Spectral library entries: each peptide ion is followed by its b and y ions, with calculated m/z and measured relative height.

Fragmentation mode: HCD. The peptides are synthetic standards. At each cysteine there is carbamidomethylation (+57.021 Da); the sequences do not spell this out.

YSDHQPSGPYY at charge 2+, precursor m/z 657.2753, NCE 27
182.081 490 = y1+
251.103 40 = b2+
345.145 150 = y2+
364.654 20 = b6++
436.680 100 = b8++
442.197 270 = y3+
485.207 529 = b9++
499.219 150 = y4+
503.188 110 = b4+
566.738 150 = b10++
631.247 789 = b5+
683.304 270 = y6+
728.300 70 = b6+
811.362 30 = y7+
815.332 230 = b7+
872.353 999 = b8+
948.421 30 = y8+
969.406 170 = b9+
1063.448 60 = y9+
1132.469 480 = b10+
1150.480 100 = y10+

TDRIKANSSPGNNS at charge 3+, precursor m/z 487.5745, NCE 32
106.050 276 = y1+
217.082 53 = b2+
220.093 171 = y2+
343.203 105 = b6++
373.183 145 = b3+
400.225 105 = b7++
443.741 171 = b8++
486.267 250 = b4+
487.257 999 = b9++
488.210 66 = y5+
535.783 79 = b10++
564.294 592 = b11++
614.362 223 = b5+
621.315 894 = b12++
678.337 197 = b13++
685.399 92 = b6+
799.442 92 = b7+
886.474 53 = b8+
973.506 250 = b9+

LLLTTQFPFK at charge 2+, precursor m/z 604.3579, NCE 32
147.113 60 = y1+
227.175 999 = b2+
294.181 60 = y2+
340.259 60 = b3+
384.208 10 = y6++
391.234 679 = y3+
441.307 30 = b4+
491.274 10 = y8++
538.302 240 = y4+
666.361 90 = y5+
767.409 360 = y6+
868.456 779 = y7+
981.540 969 = y8+
1094.625 90 = y9+

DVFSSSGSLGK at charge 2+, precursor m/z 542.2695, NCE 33
147.113 240 = y1+
204.134 280 = y2+
215.103 539 = b2+
317.218 180 = y3+
362.171 110 = b3+
404.250 80 = y4+
435.222 60 = y9++
461.272 180 = y5+
548.304 320 = y6+
635.336 729 = y7+
722.368 999 = y8+
869.436 929 = y9+

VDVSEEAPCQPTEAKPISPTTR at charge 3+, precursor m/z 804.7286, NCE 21
215.103 50 = b2+
314.171 60 = b3+
401.203 30 = b4+
530.246 40 = b5+
649.359 120 = y12++
659.288 70 = b6+
713.388 10 = y13++
730.325 150 = b7+
771.436 50 = y7+
793.404 30 = y14++
841.930 999 = y15++
877.449 360 = y16++
941.970 260 = y17++
1006.491 120 = y18++
1050.007 230 = y19++
1099.542 30 = y20++
1115.467 20 = b10+
1157.055 20 = y21++

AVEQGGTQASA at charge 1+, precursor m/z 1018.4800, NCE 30
171.113 472 = b2+
300.155 389 = b3+
376.183 389 = y4+
428.214 805 = b4+
477.230 291 = y5+
485.235 250 = b5+
542.257 527 = b6+
591.273 472 = y7+
643.305 638 = b7+
719.332 375 = y8+
771.363 999 = b8+
842.400 999 = b9+
929.432 236 = b10+

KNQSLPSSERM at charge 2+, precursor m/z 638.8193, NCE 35
150.058 200 = y1+
243.145 125 = b2+
306.159 87 = y2+
353.663 37 = y6++
371.204 62 = b3+
435.202 25 = y3+
458.236 25 = b4+
522.234 62 = y4+
571.320 75 = b5+
574.772 25 = y10++
609.266 62 = y5+
706.319 999 = y6+
819.403 200 = y7+
906.435 375 = y8+
1034.494 237 = y9+
1148.536 287 = y10+

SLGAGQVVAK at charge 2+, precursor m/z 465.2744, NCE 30
147.113 60 = y1+
201.123 290 = b2+
218.150 110 = y2+
258.145 140 = b3+
301.187 20 = y6++
317.218 150 = y3+
329.182 10 = b4+
416.287 60 = y4+
421.758 20 = y9++
544.345 10 = y5+
601.367 200 = y6+
672.404 90 = y7+
712.399 10 = b8+
729.425 999 = y8+

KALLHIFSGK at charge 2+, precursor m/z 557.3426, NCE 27
147.113 457 = y1+
200.139 128 = b2+
204.134 371 = y2+
291.166 457 = y3+
313.223 285 = b3+
426.307 314 = b4+
438.235 400 = y4+
457.777 271 = y8++
493.295 342 = y9++
551.319 414 = y5+
563.366 228 = b5+
676.450 185 = b6+
688.378 885 = y6+
801.462 571 = y7+
823.519 243 = b7+
910.551 200 = b8+
914.546 742 = y8+
967.572 257 = b9+
985.583 999 = y9+